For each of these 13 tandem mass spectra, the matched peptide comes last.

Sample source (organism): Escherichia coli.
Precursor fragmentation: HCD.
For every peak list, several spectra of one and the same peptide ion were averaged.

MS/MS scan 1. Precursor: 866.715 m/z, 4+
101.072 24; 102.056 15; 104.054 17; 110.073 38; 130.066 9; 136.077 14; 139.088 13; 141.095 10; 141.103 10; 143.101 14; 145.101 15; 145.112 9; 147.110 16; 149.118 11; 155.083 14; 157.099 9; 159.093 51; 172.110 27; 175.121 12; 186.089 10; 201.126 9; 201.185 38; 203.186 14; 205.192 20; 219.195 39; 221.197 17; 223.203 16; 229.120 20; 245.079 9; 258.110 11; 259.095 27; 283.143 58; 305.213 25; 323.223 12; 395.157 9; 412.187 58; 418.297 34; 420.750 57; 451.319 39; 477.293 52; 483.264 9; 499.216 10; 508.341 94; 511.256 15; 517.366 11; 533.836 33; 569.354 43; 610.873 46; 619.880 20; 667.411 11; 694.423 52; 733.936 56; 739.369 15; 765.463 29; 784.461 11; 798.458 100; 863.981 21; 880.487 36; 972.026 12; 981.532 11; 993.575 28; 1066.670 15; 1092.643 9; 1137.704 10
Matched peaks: b12^2 at 798.458, y2 at 508.341, internal PGQE at 412.187, internal PGQ at 283.143, b5^2 at 420.750, b11^2 at 733.936, b6^2 at 477.293, y3 at 694.423, imm. W at 159.093, b9-H2O^2 at 610.873, b8^2 at 569.354, y1 at 451.319, imm. H at 110.073, y5 at 880.487, b1 at 418.297, b7^2 at 533.836, y4 at 765.463, y6 at 993.575, cleaved tag at 305.213, imm. Q at 101.072, b13^2 at 863.981, internal LD at 229.120, b9^2 at 619.880, imm. M at 104.054, b7 at 1066.670, internal PGQEV at 511.256, imm. E at 102.056, internal PG at 155.083, b15-H2O^2 at 972.026, b2 at 517.366, internal QE at 258.110, b10-H2O^2 at 667.411, internal GQ at 186.089, b8 at 1137.704, internal VG at 157.099, internal LD-CO at 201.126, y7 at 1092.643, internal DE at 245.079
ID: (itraq8)-IVGEHLLATLDEMFSPGQEVLDAWGK(itraq8)
How sure: almost certain, 99%

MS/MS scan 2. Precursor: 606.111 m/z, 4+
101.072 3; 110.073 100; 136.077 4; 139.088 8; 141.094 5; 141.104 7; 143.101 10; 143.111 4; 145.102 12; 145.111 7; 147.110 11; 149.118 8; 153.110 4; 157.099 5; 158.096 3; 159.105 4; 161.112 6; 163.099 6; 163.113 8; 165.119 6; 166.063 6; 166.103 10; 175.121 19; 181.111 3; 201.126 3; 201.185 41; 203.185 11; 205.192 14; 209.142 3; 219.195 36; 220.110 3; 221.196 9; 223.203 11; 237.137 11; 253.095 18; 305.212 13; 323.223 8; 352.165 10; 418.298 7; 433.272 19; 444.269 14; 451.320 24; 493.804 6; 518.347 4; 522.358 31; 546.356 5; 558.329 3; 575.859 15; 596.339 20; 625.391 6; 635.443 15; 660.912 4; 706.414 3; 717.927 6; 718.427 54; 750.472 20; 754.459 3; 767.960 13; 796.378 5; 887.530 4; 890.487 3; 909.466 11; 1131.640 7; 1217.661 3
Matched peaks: imm. H at 110.073, b8^2 at 718.427, y2 at 522.358, y1 at 451.320, y4 at 750.472, b11^3 at 596.339, b1 at 433.272, internal HD at 253.095, b5^2 at 575.859, y3 at 635.443, y5^2 at 444.269, b9^2 at 767.960, cleaved tag at 305.212, internal VH at 237.137, internal DVH at 352.165, b6^2 at 625.391, y6^2 at 493.804, b2 at 546.356, b4^2 at 518.347, b7^2 at 660.912, y5 at 887.530, imm. Q at 101.072, internal VH-CO at 209.142
ID: (itraq8)-QLGK(itraq8)DVADVHDIAK(itraq8)
How sure: almost certain, 99%

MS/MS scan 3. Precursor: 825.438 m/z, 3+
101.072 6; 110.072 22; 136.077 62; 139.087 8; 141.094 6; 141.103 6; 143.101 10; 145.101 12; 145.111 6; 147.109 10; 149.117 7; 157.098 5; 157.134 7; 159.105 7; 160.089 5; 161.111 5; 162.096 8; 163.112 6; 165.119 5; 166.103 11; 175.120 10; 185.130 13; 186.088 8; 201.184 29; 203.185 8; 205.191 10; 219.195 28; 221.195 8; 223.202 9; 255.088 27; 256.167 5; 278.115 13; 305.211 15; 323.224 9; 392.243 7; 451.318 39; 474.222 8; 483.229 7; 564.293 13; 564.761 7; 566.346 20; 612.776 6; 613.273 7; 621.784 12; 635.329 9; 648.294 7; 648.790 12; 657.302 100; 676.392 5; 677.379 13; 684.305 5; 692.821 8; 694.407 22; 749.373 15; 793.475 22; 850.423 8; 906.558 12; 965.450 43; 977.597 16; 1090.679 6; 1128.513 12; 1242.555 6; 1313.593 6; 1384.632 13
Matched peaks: imm. Y at 136.077, b7 at 965.450, y1 at 451.318, y3 at 694.407, y4 at 793.475, y2 at 566.346, y6 at 977.597, b5 at 749.373, cleaved tag at 305.211, internal YN at 278.115, internal AI at 185.130, y3-NH3 at 677.379, b11 at 1384.632, b3 at 564.293, b8 at 1128.513, y5 at 906.558, b4 at 635.329, b6 at 850.423, internal AN at 186.088, internal AI-CO at 157.134, b1 at 392.243, b9 at 1242.555, b10 at 1313.593, y7 at 1090.679, imm. Q at 101.072, y3-H2O at 676.392, internal AAI at 256.167
ID: (itraq8)-SGDANTDYNAAIALVQDK(itraq8)
How sure: almost certain, 99%

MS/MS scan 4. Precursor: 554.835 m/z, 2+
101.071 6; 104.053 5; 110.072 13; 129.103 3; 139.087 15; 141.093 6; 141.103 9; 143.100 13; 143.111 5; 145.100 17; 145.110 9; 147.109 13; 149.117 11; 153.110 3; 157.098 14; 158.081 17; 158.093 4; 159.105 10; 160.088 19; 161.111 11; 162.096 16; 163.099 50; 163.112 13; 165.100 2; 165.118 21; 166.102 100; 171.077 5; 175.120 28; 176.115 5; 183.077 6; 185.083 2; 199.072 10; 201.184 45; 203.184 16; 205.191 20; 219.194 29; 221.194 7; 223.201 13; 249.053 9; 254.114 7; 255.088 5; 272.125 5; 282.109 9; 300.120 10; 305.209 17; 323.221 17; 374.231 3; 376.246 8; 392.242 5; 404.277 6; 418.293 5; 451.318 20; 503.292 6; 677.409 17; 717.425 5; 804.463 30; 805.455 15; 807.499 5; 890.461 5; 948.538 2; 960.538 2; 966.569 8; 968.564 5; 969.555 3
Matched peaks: y1 at 175.120, b4 at 677.409, cleaved tag at 305.209, y5 at 503.292, y7 at 717.425, b1 at 392.242, y1-NH3 at 158.093
ID: (itraq8)-STLAGTVR
How sure: highly likely, 90%

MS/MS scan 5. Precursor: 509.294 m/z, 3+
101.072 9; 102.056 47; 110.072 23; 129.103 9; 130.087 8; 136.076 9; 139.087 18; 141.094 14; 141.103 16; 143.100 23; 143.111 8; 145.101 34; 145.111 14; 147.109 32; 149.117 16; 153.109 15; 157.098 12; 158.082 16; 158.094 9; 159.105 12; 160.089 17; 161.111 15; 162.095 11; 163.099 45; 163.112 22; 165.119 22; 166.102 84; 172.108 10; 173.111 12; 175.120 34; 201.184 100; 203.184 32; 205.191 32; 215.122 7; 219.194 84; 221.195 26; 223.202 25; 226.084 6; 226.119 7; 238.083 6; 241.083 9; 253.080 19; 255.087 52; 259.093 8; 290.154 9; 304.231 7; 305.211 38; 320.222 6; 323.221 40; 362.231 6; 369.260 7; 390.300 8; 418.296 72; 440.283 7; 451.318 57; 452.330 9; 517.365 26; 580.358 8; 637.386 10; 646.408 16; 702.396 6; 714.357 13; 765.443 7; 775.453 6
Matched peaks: b1 at 418.296, y1 at 451.318, imm. E at 102.056, cleaved tag at 305.211, b2 at 517.365, b3 at 646.408, y3 at 637.386, a1 at 390.300, y2 at 580.358, b4 at 775.453
ID: (itraq8)-IVEENGEK(itraq8)
How sure: highly likely, 90%

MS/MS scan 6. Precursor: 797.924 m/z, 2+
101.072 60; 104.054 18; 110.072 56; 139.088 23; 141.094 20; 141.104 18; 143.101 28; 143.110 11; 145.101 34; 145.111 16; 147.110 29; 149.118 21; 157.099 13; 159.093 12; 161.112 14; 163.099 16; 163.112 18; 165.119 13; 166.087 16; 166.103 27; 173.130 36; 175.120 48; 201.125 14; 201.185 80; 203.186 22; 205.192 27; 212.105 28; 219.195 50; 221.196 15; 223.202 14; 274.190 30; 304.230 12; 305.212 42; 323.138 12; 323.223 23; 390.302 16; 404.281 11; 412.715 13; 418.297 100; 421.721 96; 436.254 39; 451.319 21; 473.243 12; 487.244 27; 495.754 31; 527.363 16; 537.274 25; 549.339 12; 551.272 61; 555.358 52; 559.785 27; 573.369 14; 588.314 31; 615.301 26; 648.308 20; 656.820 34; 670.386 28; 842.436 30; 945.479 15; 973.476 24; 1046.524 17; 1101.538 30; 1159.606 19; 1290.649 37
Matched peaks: y1 at 175.120, cleaved tag at 305.212, b1 at 436.254, y5 at 588.314, y2 at 274.190, y10 at 1159.606, imm. M at 104.054, y9 at 1046.524, y8 at 945.479, b2 at 549.339, y8^2 at 473.243
ID: (itraq8)-MLTIEDNAEVR
How sure: highly likely, 90%

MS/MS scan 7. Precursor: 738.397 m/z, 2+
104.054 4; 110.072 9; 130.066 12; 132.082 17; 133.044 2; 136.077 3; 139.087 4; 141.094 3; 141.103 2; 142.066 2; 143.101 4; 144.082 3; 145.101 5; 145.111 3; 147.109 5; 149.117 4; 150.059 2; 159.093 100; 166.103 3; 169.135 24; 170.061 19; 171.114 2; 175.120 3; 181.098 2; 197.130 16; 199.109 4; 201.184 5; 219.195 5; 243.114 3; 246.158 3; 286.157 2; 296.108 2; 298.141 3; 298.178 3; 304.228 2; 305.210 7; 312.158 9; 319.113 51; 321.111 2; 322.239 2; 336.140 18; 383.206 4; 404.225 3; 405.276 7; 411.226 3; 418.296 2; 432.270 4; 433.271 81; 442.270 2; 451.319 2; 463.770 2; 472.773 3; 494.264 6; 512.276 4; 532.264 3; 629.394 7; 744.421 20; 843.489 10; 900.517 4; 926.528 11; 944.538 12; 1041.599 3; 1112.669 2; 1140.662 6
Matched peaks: imm. W at 159.093, b1 at 433.271, internal PV-CO at 169.135, b4 at 744.421, y2 at 336.140, internal PV at 197.130, b6 at 944.538, b6-H2O at 926.528, b5 at 843.489, internal PVD at 312.158, a1 at 405.276, b3 at 629.394, cleaved tag at 305.210, b8 at 1140.662, internal PVW at 383.206, imm. M at 104.054, internal PVDVT at 512.276, internal TP at 199.109, y4 at 532.264, internal PVDV at 411.226, internal VTP at 298.178, b7 at 1041.599, internal TP-CO at 171.114, internal VW at 286.157, internal TP-H2O at 181.098, a8 at 1112.669, y1 at 150.059
ID: (itraq8)-QPVDVTPVWM
How sure: almost certain, 99%

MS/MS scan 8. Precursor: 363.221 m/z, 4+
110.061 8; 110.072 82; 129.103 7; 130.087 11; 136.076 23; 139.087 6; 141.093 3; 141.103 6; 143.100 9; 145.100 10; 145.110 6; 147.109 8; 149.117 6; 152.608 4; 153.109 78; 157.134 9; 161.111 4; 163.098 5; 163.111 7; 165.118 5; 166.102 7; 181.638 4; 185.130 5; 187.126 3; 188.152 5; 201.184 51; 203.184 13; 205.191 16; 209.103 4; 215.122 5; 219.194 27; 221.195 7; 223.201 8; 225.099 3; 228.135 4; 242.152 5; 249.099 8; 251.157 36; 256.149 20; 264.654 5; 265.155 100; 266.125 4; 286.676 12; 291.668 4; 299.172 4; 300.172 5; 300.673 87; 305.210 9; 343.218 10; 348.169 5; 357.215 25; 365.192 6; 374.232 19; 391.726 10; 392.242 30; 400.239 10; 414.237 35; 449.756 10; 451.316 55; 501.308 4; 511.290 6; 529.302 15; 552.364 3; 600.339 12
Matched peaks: b2^2 at 265.155, b3^2 at 300.673, imm. H at 110.072, y1 at 451.316, b5^2 at 414.237, b1 at 392.242, b4^2 at 357.215, b2-H2O^2 at 256.149, b2 at 529.302, b3 at 600.339, b6^2 at 449.756, internal AL-CO at 157.134, cleaved tag at 305.210, b2-H2O at 511.290, internal AL at 185.130, internal ALN at 299.172, internal HA at 209.103, a2 at 501.308, internal LN at 228.135, b3-H2O^2 at 291.668, y2 at 552.364
ID: (itraq8)-SHALNATK(itraq8)
How sure: almost certain, 99%

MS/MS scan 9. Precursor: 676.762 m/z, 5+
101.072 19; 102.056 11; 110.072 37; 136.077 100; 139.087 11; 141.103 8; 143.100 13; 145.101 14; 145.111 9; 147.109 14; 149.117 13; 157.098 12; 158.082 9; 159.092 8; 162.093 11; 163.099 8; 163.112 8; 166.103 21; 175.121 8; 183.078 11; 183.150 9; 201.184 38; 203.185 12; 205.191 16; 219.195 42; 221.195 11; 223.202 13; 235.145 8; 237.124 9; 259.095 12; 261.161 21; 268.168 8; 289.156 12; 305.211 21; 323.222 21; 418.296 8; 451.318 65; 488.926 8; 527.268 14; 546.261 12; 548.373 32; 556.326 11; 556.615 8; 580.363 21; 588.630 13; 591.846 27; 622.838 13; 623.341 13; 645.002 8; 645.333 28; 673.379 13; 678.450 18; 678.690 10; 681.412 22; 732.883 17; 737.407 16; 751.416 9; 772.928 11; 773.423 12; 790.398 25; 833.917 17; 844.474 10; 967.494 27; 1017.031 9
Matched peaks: imm. Y at 136.077, y1 at 451.318, imm. H at 110.072, b9^2 at 591.846, cleaved tag at 305.211, y2 at 580.363, imm. Q at 101.072, b11^2 at 737.407, b10^2 at 673.379, y8^2 13C at 623.341, y8^2 at 622.838, b12^2 13C at 773.423, b8^2 at 556.326, imm. E at 102.056, b12^2 at 772.928, internal PGL at 268.168, b1 at 418.296
ID: (itraq8)-IVGIHTEGAYQAIYVDTPGLHMEEK(itraq8)
How sure: highly likely, 90%

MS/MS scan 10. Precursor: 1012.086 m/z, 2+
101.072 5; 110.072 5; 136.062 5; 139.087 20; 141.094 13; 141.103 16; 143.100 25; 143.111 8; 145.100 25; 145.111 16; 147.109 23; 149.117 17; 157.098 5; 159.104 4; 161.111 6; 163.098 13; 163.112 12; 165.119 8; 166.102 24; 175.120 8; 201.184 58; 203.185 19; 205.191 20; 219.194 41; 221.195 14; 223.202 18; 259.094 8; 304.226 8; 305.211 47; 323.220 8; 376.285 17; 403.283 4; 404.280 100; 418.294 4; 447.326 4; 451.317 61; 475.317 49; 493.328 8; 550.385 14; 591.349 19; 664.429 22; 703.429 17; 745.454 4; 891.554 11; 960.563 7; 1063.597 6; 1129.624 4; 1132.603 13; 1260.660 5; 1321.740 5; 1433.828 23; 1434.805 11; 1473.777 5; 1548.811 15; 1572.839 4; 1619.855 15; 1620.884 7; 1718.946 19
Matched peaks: b1 at 404.280, y1 at 451.317, b2 at 475.317, cleaved tag at 305.211, y11 at 1433.828, y3 at 664.429, b4 at 703.429, a1 at 376.285, y13 at 1619.855, y2 at 550.385, b9 at 1132.603, y5 at 891.554, b7 at 960.563, y13 13C at 1620.884, y7 at 1063.597, imm. Q at 101.072, b12 at 1473.777, b10 at 1260.660, a2 at 447.326, b13 at 1572.839
ID: (itraq8)-VAN(deam)LGSLGDQVNVK(itraq8)
How sure: almost certain, 99%

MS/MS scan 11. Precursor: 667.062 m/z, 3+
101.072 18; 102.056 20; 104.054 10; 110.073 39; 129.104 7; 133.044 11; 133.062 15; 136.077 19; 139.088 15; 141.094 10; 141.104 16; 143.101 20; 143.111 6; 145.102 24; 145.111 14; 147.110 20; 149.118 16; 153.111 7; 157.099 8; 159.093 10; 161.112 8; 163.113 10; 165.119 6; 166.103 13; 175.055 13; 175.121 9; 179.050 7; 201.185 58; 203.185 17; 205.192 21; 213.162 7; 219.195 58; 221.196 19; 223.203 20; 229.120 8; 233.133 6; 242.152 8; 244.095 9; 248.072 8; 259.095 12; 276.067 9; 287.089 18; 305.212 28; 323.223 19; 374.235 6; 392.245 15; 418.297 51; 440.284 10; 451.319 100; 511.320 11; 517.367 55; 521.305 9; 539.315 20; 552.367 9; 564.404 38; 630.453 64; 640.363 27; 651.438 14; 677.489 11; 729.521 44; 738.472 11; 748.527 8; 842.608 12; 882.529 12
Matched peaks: y1 at 451.319, b3 at 630.453, b2 at 517.367, b1 at 418.297, b4 at 729.521, y2 at 564.404, cleaved tag at 305.212, y3 at 651.438, b5 at 842.608, y6 at 882.529, y4 at 738.472, imm. C(cam) at 133.044
ID: (itraq8)-LVLVLN(deam)C(cam)GSSSLK(itraq8)
How sure: almost certain, 99%

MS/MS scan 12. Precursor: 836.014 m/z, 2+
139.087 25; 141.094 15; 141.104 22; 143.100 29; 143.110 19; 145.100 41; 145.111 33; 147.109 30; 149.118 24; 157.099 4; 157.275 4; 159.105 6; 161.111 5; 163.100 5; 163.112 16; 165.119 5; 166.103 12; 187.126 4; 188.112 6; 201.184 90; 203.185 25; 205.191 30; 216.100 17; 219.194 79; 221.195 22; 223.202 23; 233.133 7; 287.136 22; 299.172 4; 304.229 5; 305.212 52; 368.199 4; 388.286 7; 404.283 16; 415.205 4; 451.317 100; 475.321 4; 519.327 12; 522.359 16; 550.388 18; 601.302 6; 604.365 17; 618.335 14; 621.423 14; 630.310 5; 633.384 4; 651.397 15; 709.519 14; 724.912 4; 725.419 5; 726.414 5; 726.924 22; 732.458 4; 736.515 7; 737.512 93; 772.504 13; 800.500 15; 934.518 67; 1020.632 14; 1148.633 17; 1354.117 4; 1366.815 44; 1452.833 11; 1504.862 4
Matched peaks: y1 at 451.317, b1 at 737.512, y6 at 934.518, cleaved tag at 305.212, y2 at 522.359, y3 at 651.397, a1 at 709.519, b4 at 1020.632, y3-H2O at 633.384
ID: (itraq8)-K(itraq8)PADEAK(itraq8)
How sure: almost certain, 99%

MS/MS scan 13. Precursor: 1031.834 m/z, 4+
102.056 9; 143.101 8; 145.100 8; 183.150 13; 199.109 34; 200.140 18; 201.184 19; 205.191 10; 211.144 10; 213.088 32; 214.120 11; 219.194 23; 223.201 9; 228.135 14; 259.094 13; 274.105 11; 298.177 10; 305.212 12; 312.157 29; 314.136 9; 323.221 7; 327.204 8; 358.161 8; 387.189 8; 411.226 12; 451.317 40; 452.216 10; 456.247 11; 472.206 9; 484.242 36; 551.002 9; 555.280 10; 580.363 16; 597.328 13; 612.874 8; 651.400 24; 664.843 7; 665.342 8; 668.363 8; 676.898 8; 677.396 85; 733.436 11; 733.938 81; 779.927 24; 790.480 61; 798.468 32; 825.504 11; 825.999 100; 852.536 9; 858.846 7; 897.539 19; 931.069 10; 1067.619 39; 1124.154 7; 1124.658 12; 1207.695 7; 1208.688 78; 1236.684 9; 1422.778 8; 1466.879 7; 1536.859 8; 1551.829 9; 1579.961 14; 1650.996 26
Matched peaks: b10^2 at 825.999, b7^2 at 677.396, b8^2 at 733.938, y8 at 1208.688, b9^2 at 790.480, y1 at 451.317, b15^2 at 1067.619, internal PLSGE at 484.242, y4 at 798.468, internal PD at 213.088, internal DVP at 312.157, b10 at 1650.996, y3 at 651.400, y5 at 897.539, internal NI-CO at 200.140, y2 at 580.363, internal NI at 228.135, b9 at 1579.961, internal PLSGEI at 597.328, internal PL-CO at 183.150, internal VPDV at 411.226, b16^2 13C at 1124.658, cleaved tag at 305.212, internal EIVN at 456.247, internal DTG at 274.105, internal VN at 214.120, internal PLS at 298.177, b12^2 at 931.069, internal PL at 211.144, imm. E at 102.056, y11 at 1551.829, internal NIED at 472.206, b2 at 852.536, internal IED at 358.161, internal IVN at 327.204, b6^2 at 612.874, internal LSGE at 387.189, y10 at 1422.778, b8 at 1466.879, b16^2 at 1124.154
ID: (itraq8)-K(itraq8)DTGTIEIIAPLSGEIVNIEDVPDVVFAEK(itraq8)
How sure: almost certain, 99%